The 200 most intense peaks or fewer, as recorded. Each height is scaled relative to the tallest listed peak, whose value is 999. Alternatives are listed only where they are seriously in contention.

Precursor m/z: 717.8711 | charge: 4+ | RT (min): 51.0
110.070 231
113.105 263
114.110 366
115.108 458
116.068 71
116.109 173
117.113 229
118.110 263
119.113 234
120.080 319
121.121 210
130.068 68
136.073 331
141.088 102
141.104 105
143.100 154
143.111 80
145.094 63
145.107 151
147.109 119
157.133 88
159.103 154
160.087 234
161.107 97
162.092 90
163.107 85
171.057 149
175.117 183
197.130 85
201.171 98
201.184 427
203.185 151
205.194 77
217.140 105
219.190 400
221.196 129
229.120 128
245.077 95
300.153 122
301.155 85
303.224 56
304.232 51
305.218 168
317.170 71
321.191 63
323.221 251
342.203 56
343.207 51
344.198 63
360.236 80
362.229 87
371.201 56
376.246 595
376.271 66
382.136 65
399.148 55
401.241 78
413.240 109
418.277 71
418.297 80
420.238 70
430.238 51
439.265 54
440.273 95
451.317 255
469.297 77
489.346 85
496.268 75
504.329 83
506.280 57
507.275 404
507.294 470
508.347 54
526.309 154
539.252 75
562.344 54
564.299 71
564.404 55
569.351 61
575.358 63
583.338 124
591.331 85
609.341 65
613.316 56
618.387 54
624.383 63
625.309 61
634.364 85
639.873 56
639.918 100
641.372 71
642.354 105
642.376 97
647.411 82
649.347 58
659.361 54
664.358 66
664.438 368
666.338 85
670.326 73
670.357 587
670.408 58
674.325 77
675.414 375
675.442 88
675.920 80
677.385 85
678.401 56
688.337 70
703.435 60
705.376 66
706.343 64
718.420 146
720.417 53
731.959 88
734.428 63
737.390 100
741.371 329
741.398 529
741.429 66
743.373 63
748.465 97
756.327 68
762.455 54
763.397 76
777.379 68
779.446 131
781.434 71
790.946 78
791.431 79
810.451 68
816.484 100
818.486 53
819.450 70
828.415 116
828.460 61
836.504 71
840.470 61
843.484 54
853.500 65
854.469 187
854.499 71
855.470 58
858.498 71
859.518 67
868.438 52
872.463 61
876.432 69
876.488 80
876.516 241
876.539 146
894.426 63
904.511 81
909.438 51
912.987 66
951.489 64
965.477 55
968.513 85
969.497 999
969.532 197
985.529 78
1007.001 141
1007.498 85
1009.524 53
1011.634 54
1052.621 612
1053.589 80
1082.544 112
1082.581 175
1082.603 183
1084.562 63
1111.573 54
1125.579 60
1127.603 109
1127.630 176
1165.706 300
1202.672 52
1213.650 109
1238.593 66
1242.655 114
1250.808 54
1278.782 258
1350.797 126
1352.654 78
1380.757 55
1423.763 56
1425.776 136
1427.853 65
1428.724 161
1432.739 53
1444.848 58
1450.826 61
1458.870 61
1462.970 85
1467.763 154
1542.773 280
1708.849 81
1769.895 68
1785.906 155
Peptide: (itraq8)-AMYAIDLMLNWDNHPDGK(itraq8)R, 99%
Modified residues: an iTRAQ 8-plex tag on the N-terminus and an iTRAQ 8-plex tag on K18
Theoretical neutral mass: 2867.4672 Da
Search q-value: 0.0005
Source protein: Tubulin--tyrosine ligase-like protein 12 (Ttll12, Q3UDE2)
Organism: Mus musculus
Neutral mass: 2867.455 Da
Order not fixed by the main ion series: N13-H14, P15-D16, G17-K18
Matched peaks:
mz,ion
110.070,Imm-H
113.105,tag reporter
114.110,tag reporter
115.108,tag reporter
116.109,tag reporter
117.113,tag reporter
118.110,tag reporter
119.113,tag reporter
121.121,tag reporter
136.073,Imm-Y
175.117,y1
300.153,internal AID
342.203,internal IDL
376.246,b1
413.240,internal AIDL
507.294,b2
613.316,y8-NH3^2
642.354,a3
647.411,y3-NH3
664.438,y3
670.357,b3
706.343,y9-NH3^2
741.398,b4
828.415,y11^2
854.469,b5
855.470,b5 13C
858.498,y5-H2O
876.516,y5
951.489,b6-H2O
969.497,b6
1082.581,b7
1127.630,y7
1213.650,b8
1238.593,y18-NH3^2
1242.655,y8
1428.724,y9
1542.773,y10
1769.895,y12-NH3

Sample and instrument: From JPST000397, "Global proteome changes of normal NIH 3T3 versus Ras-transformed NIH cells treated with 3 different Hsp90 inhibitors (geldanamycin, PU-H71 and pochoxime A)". The sample analysed here came from Mus musculus. Conditions of this sample: material: cultured fibroblast cells; time: 24 h treatment; medium: DMEM with 10% fetal bovine serum; mixed in run: normal NIH-3T3 and Ras-transformed NIH-3T3 cells treated with vehicle (DMSO), geldanamycin, PU-H71 or pochoxime A. The protease here was trypsin. Source instrument: TripleTOF 5600.